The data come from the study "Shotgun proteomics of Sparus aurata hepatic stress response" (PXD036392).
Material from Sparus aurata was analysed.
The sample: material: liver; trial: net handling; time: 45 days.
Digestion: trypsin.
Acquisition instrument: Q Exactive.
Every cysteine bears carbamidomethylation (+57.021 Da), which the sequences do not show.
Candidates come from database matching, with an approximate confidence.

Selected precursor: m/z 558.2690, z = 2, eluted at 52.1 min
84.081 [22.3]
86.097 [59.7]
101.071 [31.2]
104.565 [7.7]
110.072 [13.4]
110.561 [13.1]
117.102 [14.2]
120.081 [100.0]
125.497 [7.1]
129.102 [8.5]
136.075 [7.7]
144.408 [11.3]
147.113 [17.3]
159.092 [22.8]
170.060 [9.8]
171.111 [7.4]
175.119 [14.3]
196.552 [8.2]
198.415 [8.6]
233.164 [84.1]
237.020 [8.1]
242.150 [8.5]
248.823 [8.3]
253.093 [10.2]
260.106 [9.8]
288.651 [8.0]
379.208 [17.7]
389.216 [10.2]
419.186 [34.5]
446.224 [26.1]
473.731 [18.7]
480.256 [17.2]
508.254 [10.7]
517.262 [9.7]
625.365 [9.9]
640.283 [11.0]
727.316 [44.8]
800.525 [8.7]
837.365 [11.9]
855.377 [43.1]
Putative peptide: FLQSCTGFR, probability 0.99
Elemental formula: C49H74N14O14S
Calculated monoisotopic mass: 1114.5230 Da
Bonds covered: 6 of 8
Protein: Phenylalanine-4-hydroxylase (PAH, A0A671WTF0)
Residues: 242-250
Species: Sparus aurata
Measured neutral mass: 1114.523 Da
Peaks accounted for:
175.119,y1
379.208,y3
480.256,y4
640.283,y5
727.316,y6
855.377,y7
389.216,b3
837.365,y7-H2O
419.186,y7-H2O²⁺
233.164,a2
242.150,internal LQ
86.097,imm L/I
101.071,imm Q
120.081,imm F